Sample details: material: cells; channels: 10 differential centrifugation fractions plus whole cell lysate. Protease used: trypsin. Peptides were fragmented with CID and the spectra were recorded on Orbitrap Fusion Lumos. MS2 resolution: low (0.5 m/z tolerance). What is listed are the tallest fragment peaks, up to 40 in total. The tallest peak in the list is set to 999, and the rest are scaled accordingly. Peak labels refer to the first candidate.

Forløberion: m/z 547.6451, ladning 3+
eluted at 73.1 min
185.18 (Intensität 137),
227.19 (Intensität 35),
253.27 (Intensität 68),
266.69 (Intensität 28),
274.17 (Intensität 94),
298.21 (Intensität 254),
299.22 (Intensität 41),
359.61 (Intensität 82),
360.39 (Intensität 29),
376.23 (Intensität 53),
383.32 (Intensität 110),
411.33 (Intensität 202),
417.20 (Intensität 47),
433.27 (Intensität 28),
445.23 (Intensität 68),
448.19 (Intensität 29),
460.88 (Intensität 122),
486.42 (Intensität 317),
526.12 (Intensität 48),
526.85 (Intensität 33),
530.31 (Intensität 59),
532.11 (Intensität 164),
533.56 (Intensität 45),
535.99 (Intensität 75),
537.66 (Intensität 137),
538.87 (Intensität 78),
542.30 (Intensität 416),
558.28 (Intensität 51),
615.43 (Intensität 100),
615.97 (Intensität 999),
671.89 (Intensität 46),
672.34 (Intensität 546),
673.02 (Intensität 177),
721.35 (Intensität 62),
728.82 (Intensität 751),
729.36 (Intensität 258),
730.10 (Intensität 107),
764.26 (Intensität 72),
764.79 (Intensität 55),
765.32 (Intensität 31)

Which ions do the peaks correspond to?
266.69 [y2(2+) +K[TMT6plex]R], 417.20 [y5(2+) +DGE], 460.88 [y6(2+) +S], 542.30 [y7(2+) +Y], 615.97 [y8(2+) +F], 672.34 [y9(2+) +L], 728.82 [y10(2+) +L], 486.42 [y10(3+)], 185.18 [b2 +LA], 298.21 [b3 +L], 411.33 [b4 +L], 558.28 [b5 +F], 721.35 [b6 +Y], 383.32 [a4]

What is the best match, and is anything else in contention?
LALLFYSDGEK[TMT6plex]R
Match probability: 0.95

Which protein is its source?
Large ribosomal subunit protein uL2m (rpl2, B1X505), residues 91 to 102; the same sequence is also encoded elsewhere (other genes: 1).

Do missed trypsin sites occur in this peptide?
Yes; the enzyme missed 1, after K11.

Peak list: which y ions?
y2, y5, y6, y7, y8, y9 and y10.

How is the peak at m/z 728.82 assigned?
At m/z 728.82 the ion is y10(2+), which denotes the last 10 residues (LLFYSDGEKR), charge 2+.